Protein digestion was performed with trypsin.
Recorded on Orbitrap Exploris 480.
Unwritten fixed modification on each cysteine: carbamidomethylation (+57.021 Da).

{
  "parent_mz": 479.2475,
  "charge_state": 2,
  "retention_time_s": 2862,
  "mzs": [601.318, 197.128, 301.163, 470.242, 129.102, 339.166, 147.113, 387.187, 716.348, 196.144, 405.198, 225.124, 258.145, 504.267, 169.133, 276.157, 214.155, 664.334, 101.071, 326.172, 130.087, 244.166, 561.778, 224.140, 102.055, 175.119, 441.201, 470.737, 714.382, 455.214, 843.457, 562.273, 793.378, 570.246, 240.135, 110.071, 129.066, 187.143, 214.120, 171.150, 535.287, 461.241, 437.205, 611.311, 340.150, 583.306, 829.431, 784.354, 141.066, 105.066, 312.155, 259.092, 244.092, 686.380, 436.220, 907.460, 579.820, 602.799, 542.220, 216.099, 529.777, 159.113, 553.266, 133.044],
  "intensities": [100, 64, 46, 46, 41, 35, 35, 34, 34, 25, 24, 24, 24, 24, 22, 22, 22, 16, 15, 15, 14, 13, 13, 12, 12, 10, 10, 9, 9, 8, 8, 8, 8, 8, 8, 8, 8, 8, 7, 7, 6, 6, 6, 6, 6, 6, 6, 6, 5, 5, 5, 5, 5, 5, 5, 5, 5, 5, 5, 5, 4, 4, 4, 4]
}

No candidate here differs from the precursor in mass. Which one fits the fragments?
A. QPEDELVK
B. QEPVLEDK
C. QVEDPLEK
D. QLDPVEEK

D, QLDPVEEK.

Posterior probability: 0.99
Fragment annotation:
a1 101.07
imm(E) 102.06
y1-H2O 129.10
y1-NH3 130.09
y1 147.11
int(PV-CO) 169.13
int(PV) 197.13
a2 214.16
b2-H2O 224.14
b2-NH3 225.12
y2-H2O 258.15
int(EE) 259.09
y2 276.16
y5²⁺ 301.16
int(DPV) 312.16
int(LDP) 326.17
b3-H2O 339.17
b3-NH3 340.15
y3-H2O 387.19
y3 405.20
b4-H2O 436.22
b4-NH3 437.21
int(DPVE) 441.20
int(PVEE) 455.21
prec-H2O²⁺ 470.24
prec-NH3²⁺ 470.74
y4 504.27
b5-H2O 535.29
y5-H2O 583.31
y5 601.32
b6-H2O 664.33
y6 716.35
b7-H2O 793.38
y7 829.43